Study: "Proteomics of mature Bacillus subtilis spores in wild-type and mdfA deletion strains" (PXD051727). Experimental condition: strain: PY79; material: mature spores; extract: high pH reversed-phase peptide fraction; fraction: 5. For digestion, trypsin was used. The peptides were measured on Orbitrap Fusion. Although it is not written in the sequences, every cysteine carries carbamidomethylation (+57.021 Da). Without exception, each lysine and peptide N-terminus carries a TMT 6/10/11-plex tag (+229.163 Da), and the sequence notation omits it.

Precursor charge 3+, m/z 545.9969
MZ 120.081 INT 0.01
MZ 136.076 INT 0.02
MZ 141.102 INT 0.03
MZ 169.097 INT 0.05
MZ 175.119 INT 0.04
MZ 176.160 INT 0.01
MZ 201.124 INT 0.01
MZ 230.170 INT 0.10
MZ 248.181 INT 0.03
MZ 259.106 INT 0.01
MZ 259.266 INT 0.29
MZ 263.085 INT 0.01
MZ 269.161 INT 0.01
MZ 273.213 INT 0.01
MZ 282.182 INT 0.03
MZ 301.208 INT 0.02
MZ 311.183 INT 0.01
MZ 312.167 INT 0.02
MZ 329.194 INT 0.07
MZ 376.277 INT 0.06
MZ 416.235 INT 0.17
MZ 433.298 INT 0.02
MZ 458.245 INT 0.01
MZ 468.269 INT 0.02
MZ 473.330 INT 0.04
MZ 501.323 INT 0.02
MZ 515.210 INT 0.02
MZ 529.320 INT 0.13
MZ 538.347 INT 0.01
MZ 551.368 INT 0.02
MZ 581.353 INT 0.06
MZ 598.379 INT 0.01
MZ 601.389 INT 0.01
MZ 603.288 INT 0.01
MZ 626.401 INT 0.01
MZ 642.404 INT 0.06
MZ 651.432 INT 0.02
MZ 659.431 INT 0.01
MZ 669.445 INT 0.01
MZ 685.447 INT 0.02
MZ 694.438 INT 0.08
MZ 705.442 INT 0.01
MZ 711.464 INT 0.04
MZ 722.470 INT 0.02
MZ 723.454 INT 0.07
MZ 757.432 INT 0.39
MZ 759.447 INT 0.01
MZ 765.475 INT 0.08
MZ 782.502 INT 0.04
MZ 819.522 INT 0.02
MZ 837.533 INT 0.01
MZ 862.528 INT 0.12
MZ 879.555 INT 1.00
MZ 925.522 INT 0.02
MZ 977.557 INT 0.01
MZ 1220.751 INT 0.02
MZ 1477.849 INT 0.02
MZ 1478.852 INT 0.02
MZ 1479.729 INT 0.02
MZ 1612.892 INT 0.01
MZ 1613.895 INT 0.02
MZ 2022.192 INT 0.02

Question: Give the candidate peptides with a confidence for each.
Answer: ADILDPALLRPGR
Confidence: confident, 99%

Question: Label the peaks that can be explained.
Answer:
internal PA-28: 141.10
internal PA: 169.10
y1: 175.12
tag ion: 230.17
a1: 273.21
internal PAL: 282.18
b1: 301.21
y3-18: 311.18
y3-17: 312.17
y3: 329.19
b2: 416.24
y4-17: 468.27
a3: 501.32
b3: 529.32
internal PALLR: 551.37
y5-17: 581.35
y5: 598.38
b4: 642.40
y6-17: 694.44
y6: 711.46
b5: 757.43
y7-17: 765.48
y7: 782.50
y8-17: 862.53
y8: 879.56
b7: 925.52
y9-17: 977.56
y11: 1220.75

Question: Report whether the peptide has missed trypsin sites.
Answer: Count: 0.

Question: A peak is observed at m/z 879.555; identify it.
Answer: Ion: y8. m/z: 879.555. Corresponds to the last 8 residues (PALLRPGR), charge 1+.

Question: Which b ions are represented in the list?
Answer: b1, b2, b3, b4, b5 and b7.

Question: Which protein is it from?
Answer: ATP-dependent zinc metalloprotease FtsH (ftsH, P37476), residues 309 to 321.